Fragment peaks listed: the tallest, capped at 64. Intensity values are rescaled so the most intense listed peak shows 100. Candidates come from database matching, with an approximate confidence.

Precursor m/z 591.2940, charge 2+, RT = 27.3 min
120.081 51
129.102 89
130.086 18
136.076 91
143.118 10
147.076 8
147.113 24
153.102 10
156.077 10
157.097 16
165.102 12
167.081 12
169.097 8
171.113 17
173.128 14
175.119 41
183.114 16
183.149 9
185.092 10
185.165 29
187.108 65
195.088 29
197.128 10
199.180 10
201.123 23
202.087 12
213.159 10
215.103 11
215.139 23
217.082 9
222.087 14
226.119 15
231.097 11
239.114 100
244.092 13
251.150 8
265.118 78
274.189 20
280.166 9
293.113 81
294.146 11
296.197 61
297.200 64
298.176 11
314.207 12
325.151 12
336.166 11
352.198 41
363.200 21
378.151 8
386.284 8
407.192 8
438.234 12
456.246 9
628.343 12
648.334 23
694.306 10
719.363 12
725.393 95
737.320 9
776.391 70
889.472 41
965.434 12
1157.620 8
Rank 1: YEIGAGTSEVR - near certain
Calculated mass: 1180.5724 Da
Error: +0.9 ppm
Explained intensity: 28%
Bond coverage: 6 of 10
Taxon: Mus musculus
Measured neutral mass: 1180.573 Da
Peptide ends: one end was not made by the enzyme
Stretches of unproven order: Y1-E2, G6-E9
Assignments:
136.076  Imm-Y
293.113  b2
265.118  a2
776.391  y8
889.472  y9
175.119  y1
648.334  y6
274.189  y2
719.363  y7

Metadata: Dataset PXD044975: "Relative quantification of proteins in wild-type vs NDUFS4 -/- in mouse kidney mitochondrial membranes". In terms of species, the sample is from Mus musculus. Conditions of this sample: material: kidney mitochondrial membranes; genotype: Ndufs4 knockout (-/-); health: Leigh syndrome model; time: age 4-5 weeks. Proteins were proteolysed with trypsin. The instrument was Q Exactive HF, and the fragmentation method was HCD.